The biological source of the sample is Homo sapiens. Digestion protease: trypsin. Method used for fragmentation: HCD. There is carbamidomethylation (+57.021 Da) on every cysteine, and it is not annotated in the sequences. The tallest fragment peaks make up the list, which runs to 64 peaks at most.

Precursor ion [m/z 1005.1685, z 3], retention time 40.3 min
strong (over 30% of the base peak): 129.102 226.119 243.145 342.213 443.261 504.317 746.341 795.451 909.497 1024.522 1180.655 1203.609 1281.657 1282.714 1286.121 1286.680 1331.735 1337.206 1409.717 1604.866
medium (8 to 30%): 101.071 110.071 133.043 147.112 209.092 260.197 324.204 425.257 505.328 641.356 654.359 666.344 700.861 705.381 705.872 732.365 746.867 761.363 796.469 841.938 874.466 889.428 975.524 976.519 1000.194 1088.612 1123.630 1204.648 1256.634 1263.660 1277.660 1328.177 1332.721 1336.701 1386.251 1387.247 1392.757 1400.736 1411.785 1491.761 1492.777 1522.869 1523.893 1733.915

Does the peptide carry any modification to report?
The answer is no.

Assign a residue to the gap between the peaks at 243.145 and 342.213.
The gap comes to 99.068. The residue that fits is valine (V), residue mass 99.068.

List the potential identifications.
NKVTPNGYTLDQCIQTGVDNPGHPFIK [near certain, 99%]

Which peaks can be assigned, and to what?
101.071 [imm(Q)], 110.071 [imm(H)], 129.102 [y1-H2O], 133.043 [imm(C(cam))], 147.112 [y1], 226.119 [b2-NH3], 243.145 [b2], 260.197 [y2], 324.204 [b3-H2O], 342.213 [b3], 443.261 [b4], 504.317 [y4], 654.359 [b6], 746.341 [b13++], 795.451 [y7], 909.497 [y8], 1024.522 [y9], 1203.609 [b11], 1263.660 [y12-H2O], 1281.657 [y12], 1286.121 [y23++], 1409.717 [y13]